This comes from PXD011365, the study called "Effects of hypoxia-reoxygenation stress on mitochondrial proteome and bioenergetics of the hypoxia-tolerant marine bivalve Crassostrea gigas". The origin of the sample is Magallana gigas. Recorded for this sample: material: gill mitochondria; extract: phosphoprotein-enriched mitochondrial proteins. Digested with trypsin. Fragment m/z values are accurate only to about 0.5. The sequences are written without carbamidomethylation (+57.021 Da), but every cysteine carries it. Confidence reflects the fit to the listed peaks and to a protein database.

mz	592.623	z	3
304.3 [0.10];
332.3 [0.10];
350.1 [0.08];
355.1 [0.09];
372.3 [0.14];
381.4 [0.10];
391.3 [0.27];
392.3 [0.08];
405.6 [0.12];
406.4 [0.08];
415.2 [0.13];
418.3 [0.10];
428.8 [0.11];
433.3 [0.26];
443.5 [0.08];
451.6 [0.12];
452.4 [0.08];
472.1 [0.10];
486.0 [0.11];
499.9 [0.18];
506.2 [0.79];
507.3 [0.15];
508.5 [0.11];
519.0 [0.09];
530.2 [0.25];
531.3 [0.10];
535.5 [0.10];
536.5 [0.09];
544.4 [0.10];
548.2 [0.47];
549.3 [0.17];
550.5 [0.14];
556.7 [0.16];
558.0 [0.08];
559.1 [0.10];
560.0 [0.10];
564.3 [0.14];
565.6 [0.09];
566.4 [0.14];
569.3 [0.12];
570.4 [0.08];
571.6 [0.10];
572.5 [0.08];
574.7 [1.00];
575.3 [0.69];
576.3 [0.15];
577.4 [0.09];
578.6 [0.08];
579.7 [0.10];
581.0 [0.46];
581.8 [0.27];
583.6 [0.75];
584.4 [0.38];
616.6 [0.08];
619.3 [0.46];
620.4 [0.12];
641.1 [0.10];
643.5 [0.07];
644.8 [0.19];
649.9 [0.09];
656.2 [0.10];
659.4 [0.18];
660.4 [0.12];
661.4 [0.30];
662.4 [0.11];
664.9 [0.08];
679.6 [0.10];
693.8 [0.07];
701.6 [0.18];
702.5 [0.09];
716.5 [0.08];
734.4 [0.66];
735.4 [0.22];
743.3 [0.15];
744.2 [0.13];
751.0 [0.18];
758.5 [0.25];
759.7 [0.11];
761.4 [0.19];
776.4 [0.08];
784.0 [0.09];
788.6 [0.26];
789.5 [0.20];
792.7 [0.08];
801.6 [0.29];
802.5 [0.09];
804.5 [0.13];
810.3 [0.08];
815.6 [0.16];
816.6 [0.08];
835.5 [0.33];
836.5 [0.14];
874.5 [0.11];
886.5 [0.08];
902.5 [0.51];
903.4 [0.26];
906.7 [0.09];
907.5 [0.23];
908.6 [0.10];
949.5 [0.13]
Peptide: SSDKNQTLNEDLFHK (secure, 99%)
Chemical formula: C75H118N22O28 | Backbone bonds with an ion: 9 of 14 | From protein: Uncharacterized protein (A0A8W8IBG4) | Measured neutral mass: 1774.847 Da | Residues whose order the peaks leave open: D3-K4, N5-Q6, L12-H14
What each peak is: {"b7(2+)": 381.4, "b4": 418.3, "y4": 544.4, "y9(2+)": 559.1, "b6-NH3": 643.5, "y5": 659.4, "b7": 761.4, "y6": 788.6, "y13(2+)": 801.6, "b14(2+)": 815.6, "b8": 874.5, "y7": 902.5, "y7 13C": 903.4}